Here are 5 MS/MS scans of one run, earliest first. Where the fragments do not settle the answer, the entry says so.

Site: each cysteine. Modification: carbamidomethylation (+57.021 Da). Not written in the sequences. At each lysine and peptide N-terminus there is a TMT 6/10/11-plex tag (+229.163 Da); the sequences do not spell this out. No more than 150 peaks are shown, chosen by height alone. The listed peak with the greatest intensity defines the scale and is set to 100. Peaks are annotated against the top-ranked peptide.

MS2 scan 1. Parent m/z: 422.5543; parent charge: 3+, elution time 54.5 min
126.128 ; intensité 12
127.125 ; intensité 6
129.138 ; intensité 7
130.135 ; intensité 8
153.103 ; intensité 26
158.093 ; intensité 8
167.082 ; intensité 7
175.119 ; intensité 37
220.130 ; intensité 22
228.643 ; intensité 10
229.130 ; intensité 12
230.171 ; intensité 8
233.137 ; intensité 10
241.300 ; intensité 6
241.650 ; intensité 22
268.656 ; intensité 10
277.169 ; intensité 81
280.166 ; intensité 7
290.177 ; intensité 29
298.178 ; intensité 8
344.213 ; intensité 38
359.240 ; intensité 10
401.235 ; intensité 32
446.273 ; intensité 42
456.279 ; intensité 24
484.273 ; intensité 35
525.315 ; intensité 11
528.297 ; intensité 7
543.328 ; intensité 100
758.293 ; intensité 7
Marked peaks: y(1) +R 175.119; y(3) +LA 359.240; y(4) +S 446.273; y(5) +P 543.328; b(1) +N 344.213; y(1)-NH3 158.093; y(2)-NH3 229.130; y(5)-H2O 525.315; b(3)-H3PO4 528.297; internal PSL-H2O 280.166; internal PSL 298.178; intact tag 230.171; reporter 126.128; reporter 127.125; reporter 129.138; reporter 130.135
Putative IDs:
- NTT(+79.97)PPSLAR	80%
- NT(+79.97)TPPSLAR	20%
The doubt is over which residue is modified.
Organism: Mus musculus
Precursor neutral mass: 1264.641 Da

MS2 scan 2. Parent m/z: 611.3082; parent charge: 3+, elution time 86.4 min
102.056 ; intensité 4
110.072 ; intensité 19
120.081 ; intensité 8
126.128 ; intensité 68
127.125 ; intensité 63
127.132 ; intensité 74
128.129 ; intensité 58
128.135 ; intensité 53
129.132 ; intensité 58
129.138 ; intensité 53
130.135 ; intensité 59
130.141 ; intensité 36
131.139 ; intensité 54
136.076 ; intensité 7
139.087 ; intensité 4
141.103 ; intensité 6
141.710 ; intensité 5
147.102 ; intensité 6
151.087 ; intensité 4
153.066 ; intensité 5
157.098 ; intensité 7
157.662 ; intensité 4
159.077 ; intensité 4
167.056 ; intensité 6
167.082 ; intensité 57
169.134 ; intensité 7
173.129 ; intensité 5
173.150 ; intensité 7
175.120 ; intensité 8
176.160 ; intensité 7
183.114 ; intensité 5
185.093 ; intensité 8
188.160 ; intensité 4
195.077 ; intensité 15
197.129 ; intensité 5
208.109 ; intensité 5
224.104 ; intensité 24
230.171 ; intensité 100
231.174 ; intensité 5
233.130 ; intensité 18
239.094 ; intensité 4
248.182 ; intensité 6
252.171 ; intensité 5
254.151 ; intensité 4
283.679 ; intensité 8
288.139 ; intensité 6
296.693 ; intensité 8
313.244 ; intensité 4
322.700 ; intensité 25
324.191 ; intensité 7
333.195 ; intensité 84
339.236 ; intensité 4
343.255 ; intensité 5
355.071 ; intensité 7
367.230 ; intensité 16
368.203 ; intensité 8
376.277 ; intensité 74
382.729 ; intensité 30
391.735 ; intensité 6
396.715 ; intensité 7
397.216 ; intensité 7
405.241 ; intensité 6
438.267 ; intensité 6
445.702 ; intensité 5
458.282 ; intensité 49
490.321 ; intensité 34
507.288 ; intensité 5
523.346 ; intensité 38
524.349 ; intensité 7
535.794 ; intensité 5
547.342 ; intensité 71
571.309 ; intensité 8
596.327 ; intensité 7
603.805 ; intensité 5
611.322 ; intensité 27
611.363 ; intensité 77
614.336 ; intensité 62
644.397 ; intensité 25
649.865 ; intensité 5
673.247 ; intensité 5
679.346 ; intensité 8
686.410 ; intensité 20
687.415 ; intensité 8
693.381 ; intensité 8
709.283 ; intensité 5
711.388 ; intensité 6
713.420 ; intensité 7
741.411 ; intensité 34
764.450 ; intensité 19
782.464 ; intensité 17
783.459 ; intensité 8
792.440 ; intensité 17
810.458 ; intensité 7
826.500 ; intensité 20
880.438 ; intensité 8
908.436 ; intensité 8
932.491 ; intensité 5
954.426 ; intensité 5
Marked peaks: y(1) +K 376.277; y(2) +N 490.321; y(3) +G 547.342; y(4) +P 644.397; y(4) 2+ 322.700; b(1) +L 343.255; b(2) +D 458.282; b(6) 908.436; y(5)-H3PO4 713.420; y(6)-H3PO4 826.500; b(4)-H3PO4 614.336; b(5)-H3PO4 711.388; b(6)-H3PO4 810.458; a(6) 880.438; intact tag 230.171; reporter 126.128; reporter 127.125; reporter 127.132; reporter 128.129; reporter 128.135; reporter 129.132; reporter 129.138; reporter 130.135; reporter 130.141; reporter 131.139; intact tag M+1 231.174
Putative IDs:
- LDSS(+79.97)PVLS(+79.97)PGNK	90%
- LDS(+79.97)SPVLS(+79.97)PGNK	10%
The doubt is over which residue is modified.
Calculated mass: 1830.8935 Da
Error: +5.0 ppm
Intensity explained: 56%
Organism: Mus musculus
Precursor neutral mass: 1830.903 Da

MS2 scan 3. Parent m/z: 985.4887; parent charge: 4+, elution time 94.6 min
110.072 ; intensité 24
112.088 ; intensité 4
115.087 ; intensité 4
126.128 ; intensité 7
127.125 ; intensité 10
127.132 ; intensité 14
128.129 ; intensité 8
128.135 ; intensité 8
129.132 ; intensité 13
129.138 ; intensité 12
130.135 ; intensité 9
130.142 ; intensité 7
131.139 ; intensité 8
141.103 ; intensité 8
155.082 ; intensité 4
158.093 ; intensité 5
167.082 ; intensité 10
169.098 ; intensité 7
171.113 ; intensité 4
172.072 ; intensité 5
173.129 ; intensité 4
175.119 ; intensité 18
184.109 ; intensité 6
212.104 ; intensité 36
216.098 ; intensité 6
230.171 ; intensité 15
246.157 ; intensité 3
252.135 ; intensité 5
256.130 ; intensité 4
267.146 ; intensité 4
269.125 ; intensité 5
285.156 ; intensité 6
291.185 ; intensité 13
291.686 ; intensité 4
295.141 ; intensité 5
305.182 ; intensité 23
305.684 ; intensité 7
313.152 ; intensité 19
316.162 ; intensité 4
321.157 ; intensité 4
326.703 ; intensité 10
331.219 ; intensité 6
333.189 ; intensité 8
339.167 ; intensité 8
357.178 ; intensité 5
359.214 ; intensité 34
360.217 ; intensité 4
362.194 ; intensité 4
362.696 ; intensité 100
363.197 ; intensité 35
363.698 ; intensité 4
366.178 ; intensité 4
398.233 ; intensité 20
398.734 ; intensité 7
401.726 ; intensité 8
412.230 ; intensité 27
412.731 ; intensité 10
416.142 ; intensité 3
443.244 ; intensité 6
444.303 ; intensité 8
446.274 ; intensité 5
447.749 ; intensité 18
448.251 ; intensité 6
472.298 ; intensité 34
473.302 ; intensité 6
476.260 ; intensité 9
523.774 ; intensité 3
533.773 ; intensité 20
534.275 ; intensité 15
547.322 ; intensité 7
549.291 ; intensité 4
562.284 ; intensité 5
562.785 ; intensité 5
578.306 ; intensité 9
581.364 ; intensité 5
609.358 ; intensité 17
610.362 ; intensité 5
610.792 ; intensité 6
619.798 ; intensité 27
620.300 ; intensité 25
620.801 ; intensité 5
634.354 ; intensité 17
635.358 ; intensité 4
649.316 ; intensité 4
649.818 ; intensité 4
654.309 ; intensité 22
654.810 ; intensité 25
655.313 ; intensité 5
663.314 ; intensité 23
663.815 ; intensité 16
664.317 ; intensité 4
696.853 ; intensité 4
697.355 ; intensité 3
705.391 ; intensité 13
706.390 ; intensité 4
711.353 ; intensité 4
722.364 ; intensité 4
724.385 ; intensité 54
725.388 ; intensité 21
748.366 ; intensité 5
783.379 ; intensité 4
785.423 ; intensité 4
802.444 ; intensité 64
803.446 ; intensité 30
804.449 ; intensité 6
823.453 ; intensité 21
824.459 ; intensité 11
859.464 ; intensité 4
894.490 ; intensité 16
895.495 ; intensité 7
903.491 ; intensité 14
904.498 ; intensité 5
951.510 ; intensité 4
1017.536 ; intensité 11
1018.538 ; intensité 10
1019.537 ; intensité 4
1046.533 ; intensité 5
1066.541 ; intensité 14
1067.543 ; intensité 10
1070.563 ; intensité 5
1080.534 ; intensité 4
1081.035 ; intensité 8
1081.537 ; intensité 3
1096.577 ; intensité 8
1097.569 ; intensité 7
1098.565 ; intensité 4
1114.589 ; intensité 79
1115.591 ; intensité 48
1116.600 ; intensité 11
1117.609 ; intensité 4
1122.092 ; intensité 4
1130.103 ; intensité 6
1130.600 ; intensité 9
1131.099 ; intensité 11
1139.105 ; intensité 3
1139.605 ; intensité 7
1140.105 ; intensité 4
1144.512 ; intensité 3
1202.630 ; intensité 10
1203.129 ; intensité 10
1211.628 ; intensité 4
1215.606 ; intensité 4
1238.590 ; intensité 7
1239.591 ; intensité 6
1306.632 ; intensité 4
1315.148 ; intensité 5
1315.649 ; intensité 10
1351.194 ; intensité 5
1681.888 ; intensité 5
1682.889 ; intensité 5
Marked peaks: y(1) +R 175.119; y(2) +A 246.157; y(3) +S 333.189; y(4) +I 446.274; y(5) +T 547.322; y(6) +S 634.354; y(7) +A 705.391; y(8) +P 802.444; y(8) 2+ 401.726; y(9) +T 903.491; y(10) +N 1017.536; y(11) +P 1114.589; y(17) 1681.888; y(23) 2+ 1139.105; b(1) +E 359.214; b(2) +I 472.298; b(3) +H 609.358; b(3) 2+ 305.182; b(4) +D 724.385; b(4) 2+ 362.696; b(5) +V 823.453; b(5) 2+ 412.230; b(6) +A 894.490; b(6) 2+ 447.749; b(7) +G 951.510; b(7) 2+ 476.260; b(8) +D 1066.541; b(8) 2+ 533.773; b(9) 2+ +G 562.284; b(10) +D 1238.590; b(10) 2+ 619.798; b(11) 2+ +S 663.314; b(13) 2+ +LG 748.366; y(1)-NH3 158.093; y(3)-NH3 316.162; y(8)-NH3 785.423; y(9)-H2O 2+ 443.244; y(11)-H2O 1096.577; y(23)-H2O 2+ 1130.103; y(23)-NH3 2+ 1130.600; b(10)-H2O 2+ 610.792; b(11)-H2O 2+ 654.309; b(20)-H3PO4 2+ 1080.534; a(1) 331.219; a(2) 444.303; a(3) 581.364; internal PA-CO 141.103; internal PG 155.082; internal PA 169.098; internal VA 171.113; internal GN 172.072; internal PN-CO 184.109; internal PN 212.104; internal NT 216.098; internal PGP 252.135; internal GPT 256.130; internal LGN 285.156; internal PNT-H2O 295.141; internal PNT 313.152; internal TPAS 357.178; internal IHD 366.178; immonium H 110.072; immonium R-NH3 112.088; intact tag 230.171; reporter 126.128; reporter 127.125; reporter 127.132; reporter 128.129; reporter 128.135; reporter 129.132; reporter 129.138; reporter 130.135; reporter 130.142; reporter 131.139; b(3) 2+ M+1 305.684; b(1) M+1 360.217; b(4) 2+ M+1 363.197; b(4) 2+ M+2 363.698; b(5) 2+ M+1 412.731; b(6) 2+ M+1 448.251; b(2) M+1 473.302; b(8) 2+ M+1 534.275; b(9) 2+ M+1 562.785; b(3) M+1 610.362; b(10) 2+ M+1 620.300; b(10) 2+ M+2 620.801; y(6) M+1 635.358; b(11)-H2O 2+ M+1 654.810; b(11)-H2O 2+ M+2 655.313; b(11) 2+ M+1 663.815; b(11) 2+ M+2 664.317; y(7) M+1 706.390; b(4) M+1 725.388; y(8) M+1 803.446; y(8) M+2 804.449; b(5) M+1 824.459; b(6) M+1 895.495; y(9) M+1 904.498; y(10) M+1 1018.538; y(10) M+2 1019.537; b(8) M+1 1067.543; b(20)-H3PO4 2+ M+1 1081.035; b(20)-H3PO4 2+ M+2 1081.537; y(11) M+1 1115.591; y(11) M+2 1116.600; y(11) M+3 1117.609; y(23)-NH3 2+ M+1 1131.099; y(23) 2+ M+1 1139.605; y(23) 2+ M+2 1140.105; b(10) M+1 1239.591; y(17) M+1 1682.889
Putative IDs:
- EIHDVAGDGDSLGS(+79.97)PGPTRSPSLGNVPNTPASTISAR	55%
- EIHDVAGDGDSLGSPGPTRS(+79.97)PSLGNVPNTPASTISAR	35%
- EIHDVAGDGDSLGSPGPT(+79.97)RSPSLGNVPNTPASTISAR	5%
The doubt is over which residue is modified.
Organism: Mus musculus
Precursor neutral mass: 3937.926 Da

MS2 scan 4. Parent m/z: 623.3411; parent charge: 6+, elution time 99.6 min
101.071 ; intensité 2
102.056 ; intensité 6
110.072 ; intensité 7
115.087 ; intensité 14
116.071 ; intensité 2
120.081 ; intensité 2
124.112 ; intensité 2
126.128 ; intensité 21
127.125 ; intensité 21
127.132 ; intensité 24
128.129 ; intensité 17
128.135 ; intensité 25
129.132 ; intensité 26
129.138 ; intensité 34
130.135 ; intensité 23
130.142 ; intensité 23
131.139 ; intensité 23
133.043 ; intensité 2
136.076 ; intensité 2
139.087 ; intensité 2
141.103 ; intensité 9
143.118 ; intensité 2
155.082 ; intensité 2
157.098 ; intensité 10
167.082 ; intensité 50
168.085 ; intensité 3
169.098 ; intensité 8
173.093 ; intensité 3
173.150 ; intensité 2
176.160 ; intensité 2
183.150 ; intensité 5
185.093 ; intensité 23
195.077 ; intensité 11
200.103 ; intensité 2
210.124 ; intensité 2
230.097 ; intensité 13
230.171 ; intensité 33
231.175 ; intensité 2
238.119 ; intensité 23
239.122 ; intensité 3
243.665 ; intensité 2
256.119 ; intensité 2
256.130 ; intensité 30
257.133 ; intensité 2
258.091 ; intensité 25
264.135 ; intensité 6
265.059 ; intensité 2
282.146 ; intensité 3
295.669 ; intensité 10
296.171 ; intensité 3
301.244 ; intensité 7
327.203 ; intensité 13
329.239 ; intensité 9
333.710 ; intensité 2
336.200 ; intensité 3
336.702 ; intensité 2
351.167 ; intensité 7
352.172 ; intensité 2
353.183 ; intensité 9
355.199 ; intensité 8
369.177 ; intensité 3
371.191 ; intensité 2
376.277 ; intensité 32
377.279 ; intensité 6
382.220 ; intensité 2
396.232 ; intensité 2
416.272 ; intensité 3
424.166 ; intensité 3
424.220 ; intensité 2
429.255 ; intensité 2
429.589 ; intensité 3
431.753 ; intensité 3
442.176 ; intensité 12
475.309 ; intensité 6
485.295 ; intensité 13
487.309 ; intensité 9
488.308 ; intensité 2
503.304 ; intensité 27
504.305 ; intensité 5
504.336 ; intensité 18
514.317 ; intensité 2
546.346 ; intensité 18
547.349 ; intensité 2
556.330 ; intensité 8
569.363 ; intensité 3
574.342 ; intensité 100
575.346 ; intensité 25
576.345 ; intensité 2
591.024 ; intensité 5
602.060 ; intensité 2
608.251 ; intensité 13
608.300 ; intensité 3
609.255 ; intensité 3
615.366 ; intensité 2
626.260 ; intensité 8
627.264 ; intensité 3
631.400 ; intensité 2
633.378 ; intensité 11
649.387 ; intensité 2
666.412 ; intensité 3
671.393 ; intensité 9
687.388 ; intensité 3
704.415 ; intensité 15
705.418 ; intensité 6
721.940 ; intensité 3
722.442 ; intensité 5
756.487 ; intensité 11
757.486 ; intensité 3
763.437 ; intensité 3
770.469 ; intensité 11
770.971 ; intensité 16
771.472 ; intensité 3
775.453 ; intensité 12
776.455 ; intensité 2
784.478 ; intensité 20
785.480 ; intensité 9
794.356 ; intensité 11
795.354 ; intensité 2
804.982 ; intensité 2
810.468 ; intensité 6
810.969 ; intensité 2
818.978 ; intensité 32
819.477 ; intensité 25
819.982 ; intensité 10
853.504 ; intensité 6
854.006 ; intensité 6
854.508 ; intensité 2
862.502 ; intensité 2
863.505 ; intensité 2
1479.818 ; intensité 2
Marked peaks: y(1) +K 376.277; y(2) +Q 504.336; y(3) +E 633.378; y(4) +A 704.415; y(5) +A 775.453; y(9) 2+ 721.940; y(10) 2+ +P 770.469; b(1) +V 329.239; b(2) +S 416.272; b(3) +S 503.304; b(4) +A 574.342; b(5) +P 671.393; b(6) +I 784.478; y(2)-NH3 487.309; y(3)-H2O 615.366; y(4)-NH3 687.388; y(6)-NH3 2+ 429.255; y(11)-H3PO4 2+ 804.982; y(12)-H3PO4 2+ 853.504; b(3)-H2O 485.295; b(4)-H2O 556.330; a(1) 301.244; a(3) 475.309; a(4) 546.346; a(6) 756.487; internal SAP-H2O 238.119; internal SAP 256.130; internal PSP-H2O 264.135; internal PSP 282.146; internal PSPA 353.183; internal PSAV 355.199; internal PSPS 369.177; internal VAAE 371.191; internal PAPSA 424.220; internal PCPS 442.176; internal PKN 569.363; internal PCPSPS 626.260; internal PPKN 666.412; immonium Q 101.071; immonium E 102.056; immonium C(cam) 133.043; intact tag 230.171; reporter 126.128; reporter 127.125; reporter 127.132; reporter 128.129; reporter 128.135; reporter 129.132; reporter 129.138; reporter 130.135; reporter 130.142; reporter 131.139; intact tag M+1 231.175; internal SAP-H2O M+1 239.122; internal SAP M+1 257.133; y(1) M+1 377.279; y(2)-NH3 M+1 488.308; b(3) M+1 504.305; a(4) M+1 547.349; b(4) M+1 575.346; b(4) M+2 576.345; internal PCPSPS M+1 627.264; y(4) M+1 705.418; y(9) 2+ M+1 722.442; a(6) M+1 757.486; y(10) 2+ M+1 770.971; y(10) 2+ M+2 771.472; y(5) M+1 776.455; b(6) M+1 785.480; y(12)-H3PO4 2+ M+1 854.006; y(12)-H3PO4 2+ M+2 854.508
Putative IDs:
- VSSAPIPCPSPSPAPSAVPS(+79.97)PPKNVAAEQK	95%
Calculated mass: 3733.9723 Da
Error: +8.2 ppm
Intensity explained: 68%
Organism: Mus musculus
Precursor neutral mass: 3734.003 Da

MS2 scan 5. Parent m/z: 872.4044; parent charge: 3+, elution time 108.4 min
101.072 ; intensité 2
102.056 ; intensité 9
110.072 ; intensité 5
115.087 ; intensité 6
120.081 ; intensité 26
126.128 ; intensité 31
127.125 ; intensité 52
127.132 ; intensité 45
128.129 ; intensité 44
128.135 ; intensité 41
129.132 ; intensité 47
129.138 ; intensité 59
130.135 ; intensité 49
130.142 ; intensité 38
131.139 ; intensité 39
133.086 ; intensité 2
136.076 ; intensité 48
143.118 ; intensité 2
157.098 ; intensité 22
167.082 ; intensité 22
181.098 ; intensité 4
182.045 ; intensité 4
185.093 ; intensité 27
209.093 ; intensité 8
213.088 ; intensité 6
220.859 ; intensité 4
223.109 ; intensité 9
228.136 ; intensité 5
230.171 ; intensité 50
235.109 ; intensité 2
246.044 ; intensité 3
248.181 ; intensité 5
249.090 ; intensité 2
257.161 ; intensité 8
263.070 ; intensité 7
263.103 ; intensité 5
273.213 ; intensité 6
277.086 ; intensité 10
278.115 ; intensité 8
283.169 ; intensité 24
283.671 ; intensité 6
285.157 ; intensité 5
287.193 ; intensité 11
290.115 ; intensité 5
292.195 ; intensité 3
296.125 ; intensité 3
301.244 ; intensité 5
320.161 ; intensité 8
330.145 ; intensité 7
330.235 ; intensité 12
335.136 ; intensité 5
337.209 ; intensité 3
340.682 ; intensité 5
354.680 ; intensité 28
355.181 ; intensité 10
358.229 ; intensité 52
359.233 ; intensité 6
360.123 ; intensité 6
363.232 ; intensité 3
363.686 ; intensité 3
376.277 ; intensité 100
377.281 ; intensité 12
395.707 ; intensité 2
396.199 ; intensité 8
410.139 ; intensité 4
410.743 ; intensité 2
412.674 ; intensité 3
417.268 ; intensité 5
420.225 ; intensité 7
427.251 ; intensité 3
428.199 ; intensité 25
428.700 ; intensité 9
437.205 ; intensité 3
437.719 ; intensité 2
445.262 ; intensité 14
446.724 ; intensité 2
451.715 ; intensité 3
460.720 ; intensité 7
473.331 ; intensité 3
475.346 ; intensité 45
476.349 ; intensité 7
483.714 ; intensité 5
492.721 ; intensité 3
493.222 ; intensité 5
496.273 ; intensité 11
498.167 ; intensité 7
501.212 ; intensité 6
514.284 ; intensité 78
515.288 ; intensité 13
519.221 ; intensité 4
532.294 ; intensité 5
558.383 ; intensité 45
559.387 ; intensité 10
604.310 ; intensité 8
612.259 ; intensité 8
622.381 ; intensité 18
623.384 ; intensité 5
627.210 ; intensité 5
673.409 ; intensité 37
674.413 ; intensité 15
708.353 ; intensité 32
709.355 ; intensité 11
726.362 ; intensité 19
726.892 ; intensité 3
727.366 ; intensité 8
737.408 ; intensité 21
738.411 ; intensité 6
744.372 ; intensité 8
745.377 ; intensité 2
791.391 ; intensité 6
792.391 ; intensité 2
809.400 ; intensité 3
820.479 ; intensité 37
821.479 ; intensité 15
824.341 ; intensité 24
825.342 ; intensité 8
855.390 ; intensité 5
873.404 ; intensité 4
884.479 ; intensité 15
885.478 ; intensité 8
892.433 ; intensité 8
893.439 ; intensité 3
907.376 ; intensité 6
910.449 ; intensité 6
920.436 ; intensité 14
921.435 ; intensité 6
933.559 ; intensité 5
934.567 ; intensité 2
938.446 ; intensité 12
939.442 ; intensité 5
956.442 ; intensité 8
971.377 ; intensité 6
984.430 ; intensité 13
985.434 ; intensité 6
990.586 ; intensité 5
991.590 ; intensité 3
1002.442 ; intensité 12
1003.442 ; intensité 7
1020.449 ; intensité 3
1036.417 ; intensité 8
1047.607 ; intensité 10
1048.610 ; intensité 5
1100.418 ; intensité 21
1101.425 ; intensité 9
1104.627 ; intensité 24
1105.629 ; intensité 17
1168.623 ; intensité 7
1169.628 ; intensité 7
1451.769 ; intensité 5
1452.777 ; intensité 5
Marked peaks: y(1) +K 376.277; y(2) +V 475.346; y(3) +M(+15.99) 622.381; y(4) +D 737.408; y(5) +F 884.479; y(9) 1168.623; b(1) +G 287.193; b(2) +A 358.229; b(3) +S 445.262; b(4) +S(+79.97) 612.259; b(6) +PD 824.341; b(7) +M(+15.99) 971.377; b(8) +E 1100.418; y(3)-CH4SO 558.383; y(4)-CH4SO 673.409; y(5)-CH4SO 820.479; y(6)-CH4SO 933.559; y(7)-CH4SO 990.586; y(8)-CH4SO 1047.607; y(9)-CH4SO 1104.627; y(12)-CH4SO 1451.769; b(3)-H2O 427.251; b(4)-H3PO4 514.284; b(6)-H3PO4 726.362; b(7)-CH4SO 907.376; b(8)-H3PO4 1002.442; b(8)-CH4SO 1036.417; a(2) 330.235; a(3) 417.268; internal PS-CO 157.098; internal PS-H2O 167.082; internal PS 185.093; internal PD 213.088; internal GGL 228.136; internal FD-CO 235.109; internal M(+15.99)E-CO 249.090; internal DM(+15.99) 263.070; internal FD 263.103; internal M(+15.99)E 277.086; internal YGG 278.115; internal GGGL 285.157; internal YGGG 335.136; internal PDM(+15.99) 360.123; internal FDM(+15.99) 410.139; internal PSYGGG 519.221; immonium E 102.056; immonium F 120.081; immonium Y 136.076; intact tag 230.171; reporter 126.128; reporter 127.125; reporter 127.132; reporter 128.129; reporter 128.135; reporter 129.132; reporter 129.138; reporter 130.135; reporter 130.142; reporter 131.139; b(2) M+1 359.233; y(1) M+1 377.281; y(2) M+1 476.349; b(4)-H3PO4 M+1 515.288; y(3)-CH4SO M+1 559.387; y(3) M+1 623.384; y(4)-CH4SO M+1 674.413; b(6)-H3PO4 M+1 727.366; y(4) M+1 738.411; y(5)-CH4SO M+1 821.479; b(6) M+1 825.342; y(5) M+1 885.478; y(6)-CH4SO M+1 934.567; y(7)-CH4SO M+1 991.590; b(8)-H3PO4 M+1 1003.442; y(8)-CH4SO M+1 1048.610; b(8) M+1 1101.425; y(9)-CH4SO M+1 1105.629; y(9) M+1 1169.628; y(12)-CH4SO M+1 1452.777
Putative IDs:
- GASS(+79.97)PDM(+15.99)EPSYGGGLFDM(+15.99)VK	98%
Calculated mass: 2614.1738 Da
Error: +6.7 ppm
Intensity explained: 77%
Organism: Mus musculus
Precursor neutral mass: 2614.191 Da

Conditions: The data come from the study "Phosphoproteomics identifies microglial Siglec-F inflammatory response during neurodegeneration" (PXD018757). The analysed material came from Mus musculus. Urea lysis, trypsin digestion, TMT 6/10-plex labelling, pTyr IP plus IMAC, pSer/pThr motif IP, high-pH fractionation, Fe-NTA; nanoLC-MS/MS on Q Exactive Plus/HF-X Orbitrap, HCD. Conditions of this sample: method: TMT labelled, phosphopeptide enrichment, LC-MS/MS. enzyme=trypsin. The peptide ions were fragmented by HCD.